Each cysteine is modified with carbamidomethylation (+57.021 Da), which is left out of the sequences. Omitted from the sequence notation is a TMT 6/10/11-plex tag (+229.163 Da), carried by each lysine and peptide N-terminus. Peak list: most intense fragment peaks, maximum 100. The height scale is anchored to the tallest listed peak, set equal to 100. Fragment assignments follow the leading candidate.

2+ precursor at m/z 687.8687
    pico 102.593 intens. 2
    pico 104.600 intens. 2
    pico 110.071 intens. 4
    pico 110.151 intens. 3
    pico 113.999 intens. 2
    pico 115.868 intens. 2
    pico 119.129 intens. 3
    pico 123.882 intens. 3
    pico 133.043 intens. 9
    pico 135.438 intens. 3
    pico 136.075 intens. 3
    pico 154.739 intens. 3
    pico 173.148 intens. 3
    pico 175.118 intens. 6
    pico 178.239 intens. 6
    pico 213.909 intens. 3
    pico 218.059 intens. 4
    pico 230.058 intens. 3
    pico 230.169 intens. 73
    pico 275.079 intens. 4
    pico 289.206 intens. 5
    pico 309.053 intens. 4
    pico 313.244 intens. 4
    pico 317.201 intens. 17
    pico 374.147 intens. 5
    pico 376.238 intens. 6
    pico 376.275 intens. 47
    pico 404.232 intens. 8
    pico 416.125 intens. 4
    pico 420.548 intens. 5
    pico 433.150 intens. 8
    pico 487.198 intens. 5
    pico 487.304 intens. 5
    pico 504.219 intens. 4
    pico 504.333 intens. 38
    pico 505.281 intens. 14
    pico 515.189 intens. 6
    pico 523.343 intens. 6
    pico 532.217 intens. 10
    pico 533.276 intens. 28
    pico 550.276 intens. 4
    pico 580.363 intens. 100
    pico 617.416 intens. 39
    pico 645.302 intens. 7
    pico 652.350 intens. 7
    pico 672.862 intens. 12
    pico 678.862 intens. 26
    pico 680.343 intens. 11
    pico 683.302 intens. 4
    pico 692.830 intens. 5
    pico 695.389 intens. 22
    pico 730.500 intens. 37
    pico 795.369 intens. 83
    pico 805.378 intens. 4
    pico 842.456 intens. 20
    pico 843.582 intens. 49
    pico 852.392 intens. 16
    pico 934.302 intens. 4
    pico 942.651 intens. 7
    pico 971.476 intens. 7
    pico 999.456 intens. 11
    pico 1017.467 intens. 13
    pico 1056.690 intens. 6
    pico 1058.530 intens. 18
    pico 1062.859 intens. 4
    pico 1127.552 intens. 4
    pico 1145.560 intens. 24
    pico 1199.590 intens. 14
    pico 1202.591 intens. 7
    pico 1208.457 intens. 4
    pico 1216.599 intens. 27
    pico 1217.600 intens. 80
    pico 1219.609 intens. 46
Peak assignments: 376.275 is y1, 523.343 is y2, 580.363 is y3, 695.389 is y4, 842.456 is y5, 1058.530 is y7, 317.201 is b1, 404.232 is b2, 533.276 is b3, 680.343 is b4, 795.369 is b5, 852.392 is b6, 999.456 is b7, 289.206 is a1, 376.238 is a2, 505.281 is a3, 652.350 is a4, 678.862 is precursor-H2O 2+, 230.169 is tag ion
Plausible peptides: {"SSEFDGFK": "99%"}
Modifications: only the fixed ones
Monoisotopic mass: 1373.7233 Da
Error: -0.3 ppm
Backbone bonds with an ion: 7 of 7
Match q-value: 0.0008
Organism: Felis catus
Measured neutral mass: 1373.723 Da
Order not shown by the fragments: none

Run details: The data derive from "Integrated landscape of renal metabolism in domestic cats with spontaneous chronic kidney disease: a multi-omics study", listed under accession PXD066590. organism=Felis catus. Recorded for this sample: material: kidney cortex. Protein digestion was performed with trypsin. Source instrument: Orbitrap Fusion Lumos.